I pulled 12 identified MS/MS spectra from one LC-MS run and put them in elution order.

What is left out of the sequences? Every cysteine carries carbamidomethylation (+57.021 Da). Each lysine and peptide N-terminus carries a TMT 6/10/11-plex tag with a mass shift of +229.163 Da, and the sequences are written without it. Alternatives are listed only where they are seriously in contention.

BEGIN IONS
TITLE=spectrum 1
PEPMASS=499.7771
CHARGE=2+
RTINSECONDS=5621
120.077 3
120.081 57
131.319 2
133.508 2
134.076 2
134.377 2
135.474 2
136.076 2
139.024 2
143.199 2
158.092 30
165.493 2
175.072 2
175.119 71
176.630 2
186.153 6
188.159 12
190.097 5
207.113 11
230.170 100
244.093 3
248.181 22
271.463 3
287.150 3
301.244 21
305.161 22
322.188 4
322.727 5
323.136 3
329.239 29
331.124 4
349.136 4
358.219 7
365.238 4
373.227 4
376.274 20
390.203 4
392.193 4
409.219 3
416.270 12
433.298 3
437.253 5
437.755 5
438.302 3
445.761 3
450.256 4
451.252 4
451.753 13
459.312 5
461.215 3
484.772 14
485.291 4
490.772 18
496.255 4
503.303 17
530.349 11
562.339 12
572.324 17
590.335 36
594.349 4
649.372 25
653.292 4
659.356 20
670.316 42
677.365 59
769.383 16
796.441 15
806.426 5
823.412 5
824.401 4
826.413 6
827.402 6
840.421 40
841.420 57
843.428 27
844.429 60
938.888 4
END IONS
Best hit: VSSSSFR
Confidence in the match: high, 99%
Could also be: none
Modifications: only the fixed ones
Molecular formula: C40[13C]4H72N11[15N]O14
Precursor neutral mass: 997.540 Da
Peak labels:
ion	m/z
immonium F	120.081
y1-NH3	158.092
int(SS)	175.072
y1	175.119
intact tag	230.170
a1	301.244
y2-NH3	305.161
y2	322.188
b1	329.239
int(SSSS)	349.136
y3-NH3	392.193
y3	409.219
b2	416.270
b3-H2O	485.291
p-H2O++	490.772
y4	496.255
b3	503.303
a4	562.339
b4-H2O	572.324
b4	590.335
a5	649.372
y6-NH3	653.292
b5-H2O	659.356
y6	670.316
b5	677.365
b6-H2O	806.426

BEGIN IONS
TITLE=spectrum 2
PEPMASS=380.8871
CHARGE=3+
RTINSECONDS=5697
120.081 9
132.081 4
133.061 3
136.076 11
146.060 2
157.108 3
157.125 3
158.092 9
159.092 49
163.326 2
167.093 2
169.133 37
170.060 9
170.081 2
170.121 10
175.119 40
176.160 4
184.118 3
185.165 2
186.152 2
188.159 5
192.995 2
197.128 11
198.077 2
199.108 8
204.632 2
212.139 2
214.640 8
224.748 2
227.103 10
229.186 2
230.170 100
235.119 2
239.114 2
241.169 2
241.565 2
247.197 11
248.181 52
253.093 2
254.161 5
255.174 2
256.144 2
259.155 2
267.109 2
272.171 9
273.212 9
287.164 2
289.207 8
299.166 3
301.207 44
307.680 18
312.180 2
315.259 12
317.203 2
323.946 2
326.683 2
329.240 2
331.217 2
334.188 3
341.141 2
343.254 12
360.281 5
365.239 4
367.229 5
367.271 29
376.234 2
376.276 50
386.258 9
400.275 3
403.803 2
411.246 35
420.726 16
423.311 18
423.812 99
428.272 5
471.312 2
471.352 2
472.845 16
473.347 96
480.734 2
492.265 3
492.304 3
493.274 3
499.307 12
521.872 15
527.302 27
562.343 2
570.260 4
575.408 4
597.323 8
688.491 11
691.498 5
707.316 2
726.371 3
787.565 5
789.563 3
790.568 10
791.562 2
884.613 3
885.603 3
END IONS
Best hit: APEWPRR
Confidence in the match: fairly high, 95%
Could also be: none
Modifications: only the fixed ones
Molecular formula: C49[13C]4H82N15[15N]O12
Precursor neutral mass: 1139.639 Da
Peak labels:
ion	m/z
y1-H2O	157.108
y1-NH3	158.092
immonium W	159.092
y1	175.119
y3++	214.640
intact tag	230.170
a1	273.212
y4-NH3++	299.166
b1	301.207
y4++	307.680
y2	331.217
y3-NH3	411.246
y6++	420.726
y3	428.272
a3	499.307
b3	527.302
y4-NH3	597.323
y5-NH3	726.371

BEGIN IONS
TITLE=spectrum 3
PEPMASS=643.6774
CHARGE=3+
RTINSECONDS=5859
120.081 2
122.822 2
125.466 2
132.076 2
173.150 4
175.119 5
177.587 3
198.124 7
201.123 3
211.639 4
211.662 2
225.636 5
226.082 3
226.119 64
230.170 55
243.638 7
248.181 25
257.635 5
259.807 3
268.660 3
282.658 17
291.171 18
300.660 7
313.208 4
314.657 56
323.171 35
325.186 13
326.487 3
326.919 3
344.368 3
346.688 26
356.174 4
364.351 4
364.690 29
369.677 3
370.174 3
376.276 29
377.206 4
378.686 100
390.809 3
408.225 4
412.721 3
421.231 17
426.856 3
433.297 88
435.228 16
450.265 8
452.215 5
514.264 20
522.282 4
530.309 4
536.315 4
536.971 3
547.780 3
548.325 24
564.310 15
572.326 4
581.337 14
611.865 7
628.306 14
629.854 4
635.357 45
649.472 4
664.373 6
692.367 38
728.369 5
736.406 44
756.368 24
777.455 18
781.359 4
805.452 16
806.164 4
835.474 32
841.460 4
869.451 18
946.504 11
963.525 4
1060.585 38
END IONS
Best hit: M(+15.99)HNQIPQVTSDGK
Confidence in the match: high, 99%
Could also be: none
Modifications: oxidation on M1
Molecular formula: C76[13C]8H139N21[15N]2O26S
Precursor neutral mass: 1928.010 Da
Peak labels:
ion	m/z
int(PQ-CO)	198.124
int(VT)	201.123
int(PQ)	226.119
intact tag	230.170
b2++	257.635
b3++	314.657
int(PQV)	325.186
b4-H2O++	369.677
b4-NH3++	370.174
y1	376.276
b1	377.206
b4++	378.686
y2	433.297
b5++	435.228
b2-CH4SO	450.265
b2	514.264
y8-NH3++	522.282
y3-H2O	530.309
b7++	547.780
y3	548.325
b3-CH4SO	564.310
b3	628.306
y4	635.357
b4-CH4SO	692.367
a4	728.369
y5	736.406
b4	756.368
b5-CH4SO	805.452
y6	835.474
a5	841.460
b5	869.451
y7-NH3	946.504
y7	963.525
y8	1060.585

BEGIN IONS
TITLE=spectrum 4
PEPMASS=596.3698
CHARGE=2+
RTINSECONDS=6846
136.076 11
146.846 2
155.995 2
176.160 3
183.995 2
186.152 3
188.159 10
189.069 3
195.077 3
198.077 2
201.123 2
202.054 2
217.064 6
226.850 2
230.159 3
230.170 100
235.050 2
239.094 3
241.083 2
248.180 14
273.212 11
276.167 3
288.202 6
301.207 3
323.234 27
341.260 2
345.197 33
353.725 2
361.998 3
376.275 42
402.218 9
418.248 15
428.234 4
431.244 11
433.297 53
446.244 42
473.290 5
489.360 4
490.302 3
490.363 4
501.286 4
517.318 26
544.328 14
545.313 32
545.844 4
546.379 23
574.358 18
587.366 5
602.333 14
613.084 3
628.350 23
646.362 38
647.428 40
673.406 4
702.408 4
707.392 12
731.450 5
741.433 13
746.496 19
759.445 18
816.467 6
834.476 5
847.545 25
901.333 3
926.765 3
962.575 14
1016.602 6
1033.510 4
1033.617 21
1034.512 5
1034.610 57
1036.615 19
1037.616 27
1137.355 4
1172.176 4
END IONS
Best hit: DTVTIGK
Confidence in the match: high, 99%
Could also be: none
Modifications: only the fixed ones
Molecular formula: C47[13C]8H96N10[15N]2O16
Precursor neutral mass: 1190.725 Da
Peak labels:
ion	m/z
int(TV)	201.123
intact tag	230.170
b1	345.197
y1	376.275
a2	418.248
b2-H2O	428.234
y2	433.297
b2	446.244
a3	517.318
b3	545.313
y3	546.379
p-H2O++	587.366
b4-H2O	628.350
b4	646.362
y4	647.428
a5	731.450
b5-H2O	741.433
y5	746.496
b5	759.445
b6	816.467
y6	847.545

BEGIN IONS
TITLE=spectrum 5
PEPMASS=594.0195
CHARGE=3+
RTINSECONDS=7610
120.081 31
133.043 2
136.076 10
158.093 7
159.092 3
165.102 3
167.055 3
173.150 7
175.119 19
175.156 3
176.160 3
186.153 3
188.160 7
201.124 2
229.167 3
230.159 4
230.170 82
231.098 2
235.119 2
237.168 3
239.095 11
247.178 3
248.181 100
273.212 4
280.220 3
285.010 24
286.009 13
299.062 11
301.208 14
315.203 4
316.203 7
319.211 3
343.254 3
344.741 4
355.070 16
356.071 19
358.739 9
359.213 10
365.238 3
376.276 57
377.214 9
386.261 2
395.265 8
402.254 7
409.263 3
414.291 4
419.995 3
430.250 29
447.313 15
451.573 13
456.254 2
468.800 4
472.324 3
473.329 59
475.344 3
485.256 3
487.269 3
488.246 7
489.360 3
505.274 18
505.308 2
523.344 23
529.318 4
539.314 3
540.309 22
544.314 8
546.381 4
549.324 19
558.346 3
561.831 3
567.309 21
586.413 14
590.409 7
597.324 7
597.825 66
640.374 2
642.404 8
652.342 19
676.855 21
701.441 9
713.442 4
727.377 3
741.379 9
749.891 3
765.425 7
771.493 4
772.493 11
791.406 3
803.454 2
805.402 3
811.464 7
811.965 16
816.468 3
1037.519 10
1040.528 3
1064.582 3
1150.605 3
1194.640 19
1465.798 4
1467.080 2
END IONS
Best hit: KETFDDLPK
Confidence in the match: high, 99%
Could also be: none
Modifications: only the fixed ones
Molecular formula: C73[13C]12H137N14[15N]3O23
Precursor neutral mass: 1779.037 Da
Peak labels:
ion	m/z
immonium F	120.081
intact tag	230.170
y2++	237.168
b2++	358.739
y1	376.276
b3++	409.263
y2	473.329
b5++	540.309
y3	586.413
b6++	597.825
y4	701.441
y5	816.468
y7	1064.582
b6	1194.640

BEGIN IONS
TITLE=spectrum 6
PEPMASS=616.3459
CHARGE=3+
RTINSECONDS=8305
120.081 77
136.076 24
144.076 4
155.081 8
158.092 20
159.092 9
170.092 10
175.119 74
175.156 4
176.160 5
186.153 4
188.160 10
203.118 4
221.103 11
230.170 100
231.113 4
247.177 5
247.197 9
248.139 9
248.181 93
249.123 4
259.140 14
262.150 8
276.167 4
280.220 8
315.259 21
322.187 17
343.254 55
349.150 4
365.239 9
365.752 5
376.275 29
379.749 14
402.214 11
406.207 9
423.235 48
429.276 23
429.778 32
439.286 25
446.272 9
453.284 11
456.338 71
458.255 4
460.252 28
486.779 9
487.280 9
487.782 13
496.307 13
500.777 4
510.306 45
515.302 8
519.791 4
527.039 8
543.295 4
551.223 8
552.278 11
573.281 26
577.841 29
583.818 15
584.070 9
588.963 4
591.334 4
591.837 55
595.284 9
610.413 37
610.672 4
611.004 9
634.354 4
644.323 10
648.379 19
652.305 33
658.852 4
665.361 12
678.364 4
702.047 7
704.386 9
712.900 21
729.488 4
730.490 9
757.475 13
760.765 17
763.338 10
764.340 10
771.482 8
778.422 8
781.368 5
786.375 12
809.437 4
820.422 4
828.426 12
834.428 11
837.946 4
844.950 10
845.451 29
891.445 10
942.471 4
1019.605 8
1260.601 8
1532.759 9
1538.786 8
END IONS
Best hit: KGNFNYIEFTR
Confidence in the match: high, 99%
Could also be: none
Modifications: only the fixed ones
Molecular formula: C80[13C]8H133N19[15N]2O22
Precursor neutral mass: 1846.016 Da
Peak labels:
ion	m/z
immonium F	120.081
immonium Y	136.076
y1-NH3	158.092
y1	175.119
y3-H2O++	203.118
intact tag	230.170
y2-NH3	259.140
y2	276.167
b3++	379.749
y3-NH3	406.207
y3	423.235
b4++	453.284
b5++	510.306
y4	552.278
b6++	591.837
p-NH3+++	610.672
b7++	648.379
y5	665.361
b8-NH3++	704.386
b8++	712.900
a3	730.490
y6	828.426
y7	942.471
b5	1019.605
y10	1260.601

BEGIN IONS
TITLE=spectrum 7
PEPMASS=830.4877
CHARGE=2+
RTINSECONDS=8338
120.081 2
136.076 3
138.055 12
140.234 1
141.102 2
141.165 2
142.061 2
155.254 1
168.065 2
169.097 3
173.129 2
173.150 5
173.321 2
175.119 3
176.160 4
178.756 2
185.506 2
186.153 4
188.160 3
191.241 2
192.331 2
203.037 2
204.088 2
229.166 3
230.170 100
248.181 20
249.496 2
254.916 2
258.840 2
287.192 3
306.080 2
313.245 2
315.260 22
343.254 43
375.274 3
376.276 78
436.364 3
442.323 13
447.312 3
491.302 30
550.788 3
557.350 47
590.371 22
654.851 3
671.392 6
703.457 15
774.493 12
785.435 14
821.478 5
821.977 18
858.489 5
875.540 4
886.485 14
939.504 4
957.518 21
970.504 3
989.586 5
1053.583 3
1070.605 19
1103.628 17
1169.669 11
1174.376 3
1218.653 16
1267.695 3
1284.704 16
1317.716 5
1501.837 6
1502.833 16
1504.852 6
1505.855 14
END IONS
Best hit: LVDNNTALVDK
Confidence in the match: high, 99%
Could also be: none
Modifications: only the fixed ones
Molecular formula: C67[13C]8H128N16[15N]2O23
Precursor neutral mass: 1658.961 Da
Peak labels:
ion	m/z
intact tag	230.170
a1	315.260
b1	343.254
y1	376.276
b2	442.323
y2	491.302
b3	557.350
y3	590.371
b4	671.392
y4	703.457
y5	774.493
b5	785.435
p-H2O++	821.478
p-NH3++	821.977
a6	858.489
y6	875.540
b6	886.485
b7-H2O	939.504
b7	957.518
y7	989.586
b8-NH3	1053.583
b8	1070.605
y8	1103.628
b9	1169.669
y9	1218.653
b10	1284.704
y10	1317.716

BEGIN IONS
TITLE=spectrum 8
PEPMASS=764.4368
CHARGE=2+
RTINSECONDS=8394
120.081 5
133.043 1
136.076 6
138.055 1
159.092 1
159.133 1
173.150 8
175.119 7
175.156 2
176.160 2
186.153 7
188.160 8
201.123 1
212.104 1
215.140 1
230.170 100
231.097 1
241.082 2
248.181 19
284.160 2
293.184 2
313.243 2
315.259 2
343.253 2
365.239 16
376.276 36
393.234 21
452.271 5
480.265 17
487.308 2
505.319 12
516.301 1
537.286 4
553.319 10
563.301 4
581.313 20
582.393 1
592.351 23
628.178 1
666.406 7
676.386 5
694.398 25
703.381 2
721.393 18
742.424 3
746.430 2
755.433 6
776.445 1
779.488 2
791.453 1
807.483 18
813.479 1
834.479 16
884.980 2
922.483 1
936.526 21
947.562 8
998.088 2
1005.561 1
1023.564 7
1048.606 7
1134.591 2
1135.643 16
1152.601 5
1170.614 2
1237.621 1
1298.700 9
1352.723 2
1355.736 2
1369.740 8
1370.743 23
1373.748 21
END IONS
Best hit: YSTLLESEK
Confidence in the match: high, 99%
Could also be: none
Modifications: only the fixed ones
Molecular formula: C63[13C]8H116N12[15N]2O22
Precursor neutral mass: 1526.859 Da
Peak labels:
ion	m/z
immonium Y	136.076
int(TL)	215.140
intact tag	230.170
a1	365.239
y1	376.276
b1	393.234
a2	452.271
b2	480.265
y2-H2O	487.308
y2	505.319
a3	553.319
b3-H2O	563.301
b3	581.313
y3	592.351
a4	666.406
b4-H2O	676.386
b4	694.398
y4-H2O	703.381
y4	721.393
p-H2O++	755.433
a5	779.488
b5	807.483
y5	834.479
b6	936.526
y6	947.562
b7	1023.564
y7	1048.606
b8-H2O	1134.591
y8	1135.643
b8	1152.601

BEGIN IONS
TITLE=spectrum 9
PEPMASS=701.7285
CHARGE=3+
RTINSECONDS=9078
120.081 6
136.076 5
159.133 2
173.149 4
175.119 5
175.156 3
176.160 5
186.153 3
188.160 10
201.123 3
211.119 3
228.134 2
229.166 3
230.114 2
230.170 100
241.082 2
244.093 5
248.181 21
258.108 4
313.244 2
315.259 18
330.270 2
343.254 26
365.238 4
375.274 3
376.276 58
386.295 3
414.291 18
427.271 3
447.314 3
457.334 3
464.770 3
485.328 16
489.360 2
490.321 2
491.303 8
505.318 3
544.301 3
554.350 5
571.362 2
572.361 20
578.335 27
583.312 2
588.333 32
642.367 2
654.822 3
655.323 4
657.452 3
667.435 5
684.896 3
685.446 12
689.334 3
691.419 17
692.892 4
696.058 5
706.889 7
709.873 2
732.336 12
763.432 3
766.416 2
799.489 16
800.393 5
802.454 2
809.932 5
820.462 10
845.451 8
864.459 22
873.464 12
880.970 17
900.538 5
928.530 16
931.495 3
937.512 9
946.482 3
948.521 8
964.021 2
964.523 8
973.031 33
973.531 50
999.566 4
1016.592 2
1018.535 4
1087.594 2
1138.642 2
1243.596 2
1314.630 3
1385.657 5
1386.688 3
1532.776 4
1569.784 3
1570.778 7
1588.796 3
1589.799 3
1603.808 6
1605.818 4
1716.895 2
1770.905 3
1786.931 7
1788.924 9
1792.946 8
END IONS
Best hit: LAASLNEARQELSDK
Confidence in the match: high, 99%
Could also be: none
Modifications: only the fixed ones
Molecular formula: C84[13C]8H157N23[15N]2O30
Precursor neutral mass: 2102.164 Da
Peak labels:
ion	m/z
int(SL)	201.123
int(LN)	228.134
int(AAS)	230.114
intact tag	230.170
int(NE)	244.093
int(QE)	258.108
a1	315.259
b1	343.254
y1	376.276
a2	386.295
b2	414.291
a3	457.334
b3	485.328
y2	491.303
y7-NH3++	544.301
b4-H2O	554.350
b4	572.361
y3	578.335
y8++	588.333
b10++	642.367
a5	657.452
b5-H2O	667.435
b5	685.446
y4	691.419
p-NH3+++	696.058
b11++	706.889
y10++	709.873
b12++	763.432
y11++	766.416
b6	799.489
y5-H2O	802.454
y12++	809.932
y5	820.462
y13++	845.451
b14++	864.459
y14++	880.970
a7	900.538
b7	928.530
y6-NH3	931.495
y6	948.521
b8	999.566
y7-NH3	1087.594
b9-NH3	1138.642

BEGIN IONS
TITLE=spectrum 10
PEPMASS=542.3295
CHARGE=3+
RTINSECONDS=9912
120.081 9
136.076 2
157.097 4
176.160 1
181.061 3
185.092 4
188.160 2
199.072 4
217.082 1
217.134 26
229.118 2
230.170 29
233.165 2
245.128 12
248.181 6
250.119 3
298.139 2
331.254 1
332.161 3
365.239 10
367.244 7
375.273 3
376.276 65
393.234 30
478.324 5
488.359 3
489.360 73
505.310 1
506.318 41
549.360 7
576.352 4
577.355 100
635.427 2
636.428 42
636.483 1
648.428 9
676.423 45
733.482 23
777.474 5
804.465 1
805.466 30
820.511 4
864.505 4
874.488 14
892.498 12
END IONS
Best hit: YLAVESPFLK
Confidence in the match: high, 99%
Could also be: none
Modifications: only the fixed ones
Molecular formula: C73[13C]8H127N13[15N]2O19
Precursor neutral mass: 1623.967 Da
Peak labels:
ion	m/z
immonium F	120.081
immonium Y	136.076
int(SP-CO)	157.097
int(SP)	185.092
int(ES-H2O)	199.072
int(ES)	217.082
int(PF-CO)	217.134
int(VE)	229.118
intact tag	230.170
int(PF)	245.128
int(SPF)	332.161
a1	365.239
y4++	367.244
y1	376.276
b1	393.234
a2	478.324
y2	489.360
b2	506.318
a3	549.360
b3	577.355
y3	636.428
a4	648.428
b4	676.423
y4	733.482
a5	777.474
b5	805.466
y5	820.511
a6	864.505
b6-H2O	874.488
b6	892.498

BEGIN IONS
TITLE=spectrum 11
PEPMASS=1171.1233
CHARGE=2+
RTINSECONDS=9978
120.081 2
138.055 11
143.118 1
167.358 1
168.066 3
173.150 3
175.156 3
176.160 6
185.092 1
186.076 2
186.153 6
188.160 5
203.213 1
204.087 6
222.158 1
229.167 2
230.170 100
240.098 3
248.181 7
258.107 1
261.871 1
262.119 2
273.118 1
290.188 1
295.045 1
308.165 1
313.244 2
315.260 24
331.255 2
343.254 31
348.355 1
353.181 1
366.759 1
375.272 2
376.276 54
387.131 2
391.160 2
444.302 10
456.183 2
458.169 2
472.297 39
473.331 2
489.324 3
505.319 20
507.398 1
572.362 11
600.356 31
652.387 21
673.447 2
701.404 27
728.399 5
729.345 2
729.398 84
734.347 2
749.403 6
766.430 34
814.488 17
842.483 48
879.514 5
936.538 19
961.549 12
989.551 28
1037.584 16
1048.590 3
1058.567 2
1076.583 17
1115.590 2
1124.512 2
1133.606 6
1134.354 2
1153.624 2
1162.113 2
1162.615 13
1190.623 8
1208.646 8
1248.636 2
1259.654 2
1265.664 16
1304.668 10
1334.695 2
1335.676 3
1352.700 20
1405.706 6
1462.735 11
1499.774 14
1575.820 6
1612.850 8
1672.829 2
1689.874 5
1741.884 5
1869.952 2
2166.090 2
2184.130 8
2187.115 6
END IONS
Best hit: LEQELFSGGNTGINFEK
Confidence in the match: high, 99%
Could also be: none
Modifications: only the fixed ones
Molecular formula: C99[13C]8H167N23[15N]2O33
Precursor neutral mass: 2340.232 Da
Peak labels:
ion	m/z
immonium F	120.081
intact tag	230.170
int(EQ-H2O)	240.098
int(EQ)	258.107
int(NF)	262.119
int(GNT)	273.118
a1	315.260
b1	343.254
y1	376.276
int(NFE)	391.160
a2	444.302
b2	472.297
y2	505.319
a3	572.362
b3	600.356
y3	652.387
a4	701.404
b4	729.398
y4-NH3	749.403
y4	766.430
a5	814.488
b5	842.483
y5	879.514
y6	936.538
b6	989.551
y7	1037.584
a7	1048.590
b7-H2O	1058.567
b7	1076.583
b8-H2O	1115.590
b8	1133.606
p-H2O++	1162.113
p-NH3++	1162.615
b9	1190.623
y9	1208.646
y10-NH3	1248.636
y10	1265.664
b10	1304.668
y11-H2O	1334.695
y11-NH3	1335.676
y11	1352.700
b11	1405.706
b12	1462.735
y12	1499.774
b13	1575.820
y13	1612.850
b14-NH3	1672.829
b14	1689.874
y14	1741.884
y15	1869.952

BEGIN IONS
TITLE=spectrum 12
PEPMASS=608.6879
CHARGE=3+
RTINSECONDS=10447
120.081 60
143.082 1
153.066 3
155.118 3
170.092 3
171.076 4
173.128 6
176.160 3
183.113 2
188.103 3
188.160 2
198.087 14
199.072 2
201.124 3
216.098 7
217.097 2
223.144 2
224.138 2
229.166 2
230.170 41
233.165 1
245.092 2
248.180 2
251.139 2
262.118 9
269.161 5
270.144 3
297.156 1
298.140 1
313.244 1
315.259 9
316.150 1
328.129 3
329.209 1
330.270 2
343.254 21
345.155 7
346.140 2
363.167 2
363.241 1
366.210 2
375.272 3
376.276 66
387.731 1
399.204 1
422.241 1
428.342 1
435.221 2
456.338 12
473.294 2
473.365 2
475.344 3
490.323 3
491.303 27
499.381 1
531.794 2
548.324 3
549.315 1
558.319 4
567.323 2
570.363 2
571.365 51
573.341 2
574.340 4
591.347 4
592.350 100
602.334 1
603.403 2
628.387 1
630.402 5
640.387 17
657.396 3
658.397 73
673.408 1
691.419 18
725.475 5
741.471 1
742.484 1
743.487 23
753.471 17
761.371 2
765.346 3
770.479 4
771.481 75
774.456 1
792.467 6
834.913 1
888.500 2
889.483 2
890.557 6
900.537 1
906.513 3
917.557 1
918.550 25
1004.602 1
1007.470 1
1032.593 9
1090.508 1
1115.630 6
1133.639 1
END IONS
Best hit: IIDSLFNTVTDK
Confidence in the match: high, 99%
Could also be: none
Modifications: only the fixed ones
Molecular formula: C77[13C]8H140N16[15N]2O25
Precursor neutral mass: 1823.042 Da
Peak labels:
ion	m/z
immonium F	120.081
int(SL-CO)	173.128
int(SL-H2O)	183.113
int(NT-CO)	188.103
int(NT-H2O)	198.087
int(SL)	201.124
int(NT)	216.098
intact tag	230.170
int(FN)	262.118
int(IDS-H2O)	298.140
a1	315.259
int(IDS)	316.150
b1	343.254
int(FNT-H2O)	345.155
int(FNT)	363.167
y1	376.276
y5-H2O++	387.731
a2	428.342
b2	456.338
y2-H2O	473.294
y2	491.303
b3	571.365
y3-H2O	574.340
y3	592.350
a4	630.402
b4-H2O	640.387
b4	658.397
y4-H2O	673.408
y4	691.419
a5	743.487
b5-H2O	753.471
b5	771.481
y5-H2O	774.456
y5	792.467
y6-H2O	888.500
y6-NH3	889.483
a6	890.557
b6-H2O	900.537
y6	906.513
b6	918.550
a7	1004.602
b7	1032.593
b8-H2O	1115.630
b8	1133.639

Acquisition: The sample was prepared from Homo sapiens. Conditions of this sample: material: lung tissue; clinical group: never-smoker lung adenocarcinoma without EGFR or ALK alteration; extract: tryptic peptides, high-pH reversed-phase fraction, global proteome; fraction: 19. The proteins had been digested by trypsin. Instrument: Q Exactive; fragmentation: HCD.